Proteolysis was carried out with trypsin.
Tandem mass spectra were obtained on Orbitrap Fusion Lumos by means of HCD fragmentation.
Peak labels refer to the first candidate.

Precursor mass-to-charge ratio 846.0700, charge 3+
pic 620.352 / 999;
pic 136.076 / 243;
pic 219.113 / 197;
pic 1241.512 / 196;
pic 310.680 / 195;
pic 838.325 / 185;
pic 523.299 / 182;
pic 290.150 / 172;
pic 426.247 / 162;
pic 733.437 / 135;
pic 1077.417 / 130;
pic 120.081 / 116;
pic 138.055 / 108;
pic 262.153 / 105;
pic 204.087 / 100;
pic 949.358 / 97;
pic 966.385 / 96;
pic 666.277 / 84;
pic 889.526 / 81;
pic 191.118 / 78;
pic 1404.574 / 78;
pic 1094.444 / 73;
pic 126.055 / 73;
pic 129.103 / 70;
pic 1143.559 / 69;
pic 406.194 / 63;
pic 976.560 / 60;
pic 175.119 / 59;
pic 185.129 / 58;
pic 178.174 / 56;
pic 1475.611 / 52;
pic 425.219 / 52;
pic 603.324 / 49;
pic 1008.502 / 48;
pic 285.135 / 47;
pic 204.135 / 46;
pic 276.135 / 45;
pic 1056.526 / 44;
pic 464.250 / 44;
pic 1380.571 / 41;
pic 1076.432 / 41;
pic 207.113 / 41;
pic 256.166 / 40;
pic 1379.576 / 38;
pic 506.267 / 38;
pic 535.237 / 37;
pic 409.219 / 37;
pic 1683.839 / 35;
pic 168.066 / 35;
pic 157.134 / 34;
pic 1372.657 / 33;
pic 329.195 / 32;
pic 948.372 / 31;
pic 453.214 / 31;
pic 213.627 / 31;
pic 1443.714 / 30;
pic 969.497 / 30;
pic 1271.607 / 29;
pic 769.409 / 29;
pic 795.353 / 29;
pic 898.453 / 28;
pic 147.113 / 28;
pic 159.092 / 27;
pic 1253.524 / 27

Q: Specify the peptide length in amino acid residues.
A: Its length is 25 residues.

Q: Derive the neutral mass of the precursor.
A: Result 2535.188 Da; calc: (m/z − 1.00728) × 3.

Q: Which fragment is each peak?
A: 175.119 [y1], 329.195 [y3], 426.247 [y4], 213.627 [y4++], 523.299 [y5], 262.153 [y5++], 620.352 [y6], 310.680 [y6++], 733.437 [y7], 889.526 [y9], 976.560 [y10], 185.129 [b2], 256.166 [b3], 795.353 [b8], 1253.524 [b12], 409.219 [y4-NH3], 603.324 [y6-NH3], 1379.576 [b14-H2O], 157.134 [a2], 136.076 [Imm-Y], 1380.571 [b14-H2O isotope]

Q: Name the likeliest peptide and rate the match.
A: LAASYSSDSENQGSYSGVIPPPPGR [0.99]

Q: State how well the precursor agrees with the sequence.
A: Since the calculated m/z is 846.0699, the error works out to +0.2 ppm.